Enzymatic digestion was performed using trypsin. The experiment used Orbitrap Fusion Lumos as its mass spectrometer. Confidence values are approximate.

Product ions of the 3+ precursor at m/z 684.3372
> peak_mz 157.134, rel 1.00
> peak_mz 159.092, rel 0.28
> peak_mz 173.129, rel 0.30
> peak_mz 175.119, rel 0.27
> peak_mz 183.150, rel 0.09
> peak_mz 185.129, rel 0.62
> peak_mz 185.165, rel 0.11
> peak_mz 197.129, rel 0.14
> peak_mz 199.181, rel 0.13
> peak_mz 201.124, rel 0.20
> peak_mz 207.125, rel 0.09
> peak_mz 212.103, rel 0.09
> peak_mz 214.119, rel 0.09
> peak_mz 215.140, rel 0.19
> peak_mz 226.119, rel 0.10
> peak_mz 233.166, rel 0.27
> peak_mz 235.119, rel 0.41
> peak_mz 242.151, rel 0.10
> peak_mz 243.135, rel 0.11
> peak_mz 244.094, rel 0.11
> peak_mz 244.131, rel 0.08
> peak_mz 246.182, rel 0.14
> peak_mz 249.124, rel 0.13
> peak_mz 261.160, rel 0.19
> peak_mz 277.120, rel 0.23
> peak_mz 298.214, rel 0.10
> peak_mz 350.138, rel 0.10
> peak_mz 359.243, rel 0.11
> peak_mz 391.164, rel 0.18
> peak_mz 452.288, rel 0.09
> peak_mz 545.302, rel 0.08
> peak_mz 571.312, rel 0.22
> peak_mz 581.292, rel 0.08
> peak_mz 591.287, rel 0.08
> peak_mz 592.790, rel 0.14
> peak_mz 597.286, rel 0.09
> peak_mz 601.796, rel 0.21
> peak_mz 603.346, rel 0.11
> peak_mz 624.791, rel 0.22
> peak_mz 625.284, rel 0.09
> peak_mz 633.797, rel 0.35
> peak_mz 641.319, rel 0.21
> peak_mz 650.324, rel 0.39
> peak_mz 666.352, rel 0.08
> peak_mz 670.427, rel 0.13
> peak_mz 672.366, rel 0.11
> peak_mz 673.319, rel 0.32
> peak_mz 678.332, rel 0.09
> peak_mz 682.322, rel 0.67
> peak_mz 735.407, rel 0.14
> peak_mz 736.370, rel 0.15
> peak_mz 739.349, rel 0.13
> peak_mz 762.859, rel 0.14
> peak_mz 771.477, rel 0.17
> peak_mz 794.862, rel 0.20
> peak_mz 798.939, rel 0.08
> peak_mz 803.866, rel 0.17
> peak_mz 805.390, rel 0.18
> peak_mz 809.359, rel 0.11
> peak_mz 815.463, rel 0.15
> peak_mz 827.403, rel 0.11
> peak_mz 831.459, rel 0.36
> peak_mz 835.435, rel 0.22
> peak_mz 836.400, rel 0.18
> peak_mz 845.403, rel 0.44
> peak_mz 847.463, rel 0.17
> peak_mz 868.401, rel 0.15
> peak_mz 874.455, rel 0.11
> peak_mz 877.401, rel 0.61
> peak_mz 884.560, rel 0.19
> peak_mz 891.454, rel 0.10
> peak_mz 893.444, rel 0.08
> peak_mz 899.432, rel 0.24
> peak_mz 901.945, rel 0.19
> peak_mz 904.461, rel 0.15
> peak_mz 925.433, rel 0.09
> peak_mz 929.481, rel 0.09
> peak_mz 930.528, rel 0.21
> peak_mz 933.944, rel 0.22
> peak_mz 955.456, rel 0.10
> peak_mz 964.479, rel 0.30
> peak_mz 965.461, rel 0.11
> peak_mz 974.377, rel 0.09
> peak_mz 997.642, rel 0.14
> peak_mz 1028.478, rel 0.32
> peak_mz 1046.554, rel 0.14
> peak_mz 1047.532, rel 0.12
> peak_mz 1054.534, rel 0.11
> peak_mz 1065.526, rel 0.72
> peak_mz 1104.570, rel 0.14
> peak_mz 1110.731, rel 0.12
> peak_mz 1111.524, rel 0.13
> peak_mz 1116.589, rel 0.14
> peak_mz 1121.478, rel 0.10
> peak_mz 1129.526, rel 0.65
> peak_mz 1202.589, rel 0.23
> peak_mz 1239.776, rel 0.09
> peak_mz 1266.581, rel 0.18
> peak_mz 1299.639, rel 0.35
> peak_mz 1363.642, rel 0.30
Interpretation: ALIFENPHTEYTM[Oxidation]EALR
Estimated confidence: 99%
Chemical formula: C91H139N23O29S | Precursor error: +3.3 ppm | Intensity explained: 54% | Bonds covered: 12 of 16 | Termini: one end was not made by the enzyme
Matched peaks: 157.134 is a_2 | 175.119 is y_1 | 185.129 is b_2 | 298.214 is b_3 | 359.243 is y_3 | 391.164 is int FEN | 601.796 is y_10-CH4SO^2 | 624.791 is y_10-H2O^2 | 625.284 is y_10-NH3^2 | 633.797 is y_10^2 | 650.324 is y_11-CH4SO^2 | 672.366 is y_6-CH4SO | 673.319 is y_11-H2O^2 | 678.332 is p-H2O^3 | 682.322 is y_11^2 | 736.370 is y_6 | 739.349 is y_12^2 | 794.862 is y_13-H2O^2 | 803.866 is y_13^2 | 835.435 is y_7-CH4SO | 845.403 is y_14-CH4SO^2 | 868.401 is y_14-H2O^2 | 877.401 is y_14^2 | 899.432 is y_7 | 901.945 is y_15-CH4SO^2 | 925.433 is y_15-NH3^2 | 933.944 is y_15^2 | 964.479 is y_8-CH4SO | 1028.478 is y_8 | 1065.526 is y_9-CH4SO | 1111.524 is y_9-H2O | 1129.526 is y_9 | 1202.589 is y_10-CH4SO | 1266.581 is y_10 | 1299.639 is y_11-CH4SO | 1363.642 is y_11